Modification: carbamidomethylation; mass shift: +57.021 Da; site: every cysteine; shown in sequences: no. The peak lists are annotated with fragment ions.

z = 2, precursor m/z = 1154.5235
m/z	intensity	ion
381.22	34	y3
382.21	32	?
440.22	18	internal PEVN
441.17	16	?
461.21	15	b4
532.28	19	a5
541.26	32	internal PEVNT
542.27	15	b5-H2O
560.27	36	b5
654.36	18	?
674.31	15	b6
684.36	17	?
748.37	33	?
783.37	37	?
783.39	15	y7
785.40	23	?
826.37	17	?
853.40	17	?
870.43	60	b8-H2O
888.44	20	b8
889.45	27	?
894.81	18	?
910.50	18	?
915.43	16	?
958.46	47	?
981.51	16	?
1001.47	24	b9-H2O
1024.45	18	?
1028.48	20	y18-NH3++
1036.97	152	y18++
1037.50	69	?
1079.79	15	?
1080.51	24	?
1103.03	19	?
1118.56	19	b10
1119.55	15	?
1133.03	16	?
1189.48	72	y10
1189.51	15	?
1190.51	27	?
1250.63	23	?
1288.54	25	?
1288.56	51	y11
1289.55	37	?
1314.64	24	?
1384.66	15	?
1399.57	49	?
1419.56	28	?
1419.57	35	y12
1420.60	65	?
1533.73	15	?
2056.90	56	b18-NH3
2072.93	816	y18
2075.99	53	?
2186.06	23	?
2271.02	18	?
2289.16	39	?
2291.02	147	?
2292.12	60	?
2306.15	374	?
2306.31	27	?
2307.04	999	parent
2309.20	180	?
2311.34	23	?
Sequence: SFPEVNTLMVCDMSSDIFSK as its M+1 isotope [strong]
Formula: C99H155N23O34S3; Calculated monoisotopic mass: 2306.0269 Da; Observed mass: 2307.032 Da (M+1 peak)

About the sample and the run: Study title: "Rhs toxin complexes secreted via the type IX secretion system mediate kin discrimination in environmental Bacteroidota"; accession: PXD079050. Organism of origin: Chryseobacterium nematophagum. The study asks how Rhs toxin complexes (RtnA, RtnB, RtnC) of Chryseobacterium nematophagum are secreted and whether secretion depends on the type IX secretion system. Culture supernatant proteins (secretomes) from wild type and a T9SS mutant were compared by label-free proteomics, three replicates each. The sample: material: culture supernatant (secreted proteins); time: overnight culture; extract: TCA precipitation. Digestion was done with trypsin. Spectrometer: timsTOF HT.